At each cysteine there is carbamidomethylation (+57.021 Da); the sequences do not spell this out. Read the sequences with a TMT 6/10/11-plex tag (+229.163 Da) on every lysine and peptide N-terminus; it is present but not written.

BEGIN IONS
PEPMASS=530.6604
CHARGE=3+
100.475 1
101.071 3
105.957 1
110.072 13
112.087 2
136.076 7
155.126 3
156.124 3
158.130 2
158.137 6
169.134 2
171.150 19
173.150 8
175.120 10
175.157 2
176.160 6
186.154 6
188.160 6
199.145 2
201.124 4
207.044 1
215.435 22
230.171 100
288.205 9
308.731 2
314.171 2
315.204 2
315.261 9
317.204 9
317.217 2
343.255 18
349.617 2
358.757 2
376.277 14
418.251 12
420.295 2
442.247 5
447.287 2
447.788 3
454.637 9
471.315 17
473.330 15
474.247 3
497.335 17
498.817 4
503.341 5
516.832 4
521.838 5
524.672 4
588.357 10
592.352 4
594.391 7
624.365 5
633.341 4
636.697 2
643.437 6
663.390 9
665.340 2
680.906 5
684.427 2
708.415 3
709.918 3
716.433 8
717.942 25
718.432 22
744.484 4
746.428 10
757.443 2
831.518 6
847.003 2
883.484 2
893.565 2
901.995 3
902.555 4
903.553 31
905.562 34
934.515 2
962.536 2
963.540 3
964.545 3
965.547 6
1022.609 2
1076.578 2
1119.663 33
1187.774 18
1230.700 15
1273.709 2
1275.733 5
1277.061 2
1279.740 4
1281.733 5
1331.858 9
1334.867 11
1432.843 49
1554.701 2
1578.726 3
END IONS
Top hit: LQPECKK
Chance of being right: 90%
Elemental formula: C62[13C]12H127N14[15N]3O18S
Calculated mass: 1588.9579 Da
Precursor error: +0.9 ppm
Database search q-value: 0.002
Protein: Golgi apparatus protein 1 (GLG1, Q92896)
Species: Homo sapiens
Order taken from the database: C5-K6
Fragment ions:
101.07,imm. Q
230.17,intact tag
315.26,a1+
343.26,b1+
358.76,y2-NH3++
376.28,y1+
447.29,y3++
471.32,b2+
624.37,y6++
893.57,y3+
1022.61,y4+
1119.66,y5+
1230.70,y6-NH3+

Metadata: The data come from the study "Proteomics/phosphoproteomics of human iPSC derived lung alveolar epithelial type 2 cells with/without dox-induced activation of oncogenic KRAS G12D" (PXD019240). The sample material stems from Homo sapiens. The sample: strain: iPSC line with NKX2-1 GFP and SFTPC tdTomato reporters; material: iPSC-derived alveolar epithelial type 2 cells; genotype: doxycycline-inducible KRAS G12D in AAVS1; extract: whole proteome; tmt mix: doxycycline vs vehicle. The digestion used trypsin. Acquired on Q Exactive HF-X. These are deconvoluted peaks, so an ion of higher charge, the precursor included, can appear at its 1+ m/z.